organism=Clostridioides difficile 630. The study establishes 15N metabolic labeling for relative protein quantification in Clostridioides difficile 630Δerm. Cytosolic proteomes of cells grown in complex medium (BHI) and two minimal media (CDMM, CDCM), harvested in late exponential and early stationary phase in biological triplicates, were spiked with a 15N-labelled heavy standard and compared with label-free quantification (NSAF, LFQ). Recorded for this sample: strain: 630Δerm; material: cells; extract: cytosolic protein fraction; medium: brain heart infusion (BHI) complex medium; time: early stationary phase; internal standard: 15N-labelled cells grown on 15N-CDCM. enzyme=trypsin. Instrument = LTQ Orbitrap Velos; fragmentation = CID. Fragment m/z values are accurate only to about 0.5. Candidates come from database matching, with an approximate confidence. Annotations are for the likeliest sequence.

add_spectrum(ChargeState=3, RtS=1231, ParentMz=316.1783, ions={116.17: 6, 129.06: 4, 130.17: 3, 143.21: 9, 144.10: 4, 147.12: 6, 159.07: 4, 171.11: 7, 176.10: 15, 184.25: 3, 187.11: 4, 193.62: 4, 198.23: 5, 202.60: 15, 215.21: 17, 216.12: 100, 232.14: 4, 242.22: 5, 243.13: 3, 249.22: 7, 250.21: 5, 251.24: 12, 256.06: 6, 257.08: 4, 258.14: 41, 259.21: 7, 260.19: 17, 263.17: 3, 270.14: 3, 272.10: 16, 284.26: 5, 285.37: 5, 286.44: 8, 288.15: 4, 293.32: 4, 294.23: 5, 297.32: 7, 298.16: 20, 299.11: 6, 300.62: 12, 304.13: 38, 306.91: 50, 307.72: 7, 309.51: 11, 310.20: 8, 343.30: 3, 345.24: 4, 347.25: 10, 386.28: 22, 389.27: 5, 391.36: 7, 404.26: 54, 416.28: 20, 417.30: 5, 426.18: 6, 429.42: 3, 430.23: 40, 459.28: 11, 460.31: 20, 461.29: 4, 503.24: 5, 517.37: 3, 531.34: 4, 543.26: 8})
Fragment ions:
y1: 147.12
y4++: 202.60
y2: 260.19
b5++: 272.10
b6++: 300.62
p-H2O+++: 310.20
y3: 347.25
y4-H2O: 386.28
y4: 404.26
y8++: 416.28
b4: 430.23
y5: 517.37
b5: 543.26
Possible sequences:
1. DKGEIGSIK | confident
Formula: C40H71N11O15 | Error: -0.0 ppm | Bonds covered: 6 of 8 | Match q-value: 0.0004 | Species: Clostridioides difficile | Observed mass: 945.513 Da